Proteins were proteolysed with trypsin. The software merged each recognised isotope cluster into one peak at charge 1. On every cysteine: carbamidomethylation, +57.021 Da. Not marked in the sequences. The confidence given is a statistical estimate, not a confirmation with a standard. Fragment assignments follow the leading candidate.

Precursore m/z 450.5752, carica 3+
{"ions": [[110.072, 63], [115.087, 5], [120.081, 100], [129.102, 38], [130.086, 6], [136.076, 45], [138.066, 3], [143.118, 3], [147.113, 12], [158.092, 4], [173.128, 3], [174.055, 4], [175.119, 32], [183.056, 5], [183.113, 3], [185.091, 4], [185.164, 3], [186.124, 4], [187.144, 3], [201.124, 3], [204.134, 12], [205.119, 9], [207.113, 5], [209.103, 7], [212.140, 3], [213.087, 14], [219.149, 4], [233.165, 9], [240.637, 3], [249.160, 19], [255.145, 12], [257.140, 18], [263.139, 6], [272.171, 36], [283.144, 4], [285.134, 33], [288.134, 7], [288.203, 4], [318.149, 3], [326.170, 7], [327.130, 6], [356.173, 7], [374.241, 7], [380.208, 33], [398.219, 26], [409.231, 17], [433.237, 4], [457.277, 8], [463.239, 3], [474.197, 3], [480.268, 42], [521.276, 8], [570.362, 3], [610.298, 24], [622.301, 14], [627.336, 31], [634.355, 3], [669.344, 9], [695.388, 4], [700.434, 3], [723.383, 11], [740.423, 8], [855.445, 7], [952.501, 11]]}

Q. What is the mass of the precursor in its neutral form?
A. 1348.704 Da, from (m/z − 1.00728) × 3.

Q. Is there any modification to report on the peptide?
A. The answer is no.

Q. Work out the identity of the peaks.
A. [(120.081, "Imm-F"), (110.072, "Imm-H"), (480.268, "y4"), (272.171, "y2"), (285.134, "b2"), (380.208, "b3-H2O"), (175.119, "y1"), (627.336, "y5"), (398.219, "b3"), (610.298, "b5"), (257.140, "a2"), (409.231, "y3"), (213.087, "internal-PD"), (255.145, "y2-NH3"), (952.501, "y8"), (723.383, "b6"), (205.119, "y3++"), (740.423, "y6"), (326.170, "internal-LPD"), (855.445, "y7"), (209.103, "internal-AH"), (356.173, "internal-FAH"), (695.388, "a6"), (158.092, "y1-NH3"), (185.091, "internal-PD-CO"), (240.637, "y4++"), (463.239, "y4-NH3")]

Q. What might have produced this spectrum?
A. HFLPDLFAHPR (0.99)

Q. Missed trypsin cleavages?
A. No.

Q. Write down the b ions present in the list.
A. b2, b3, b5 and b6.

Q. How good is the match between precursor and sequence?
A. Calc. m/z 450.5753, error -0.2 ppm.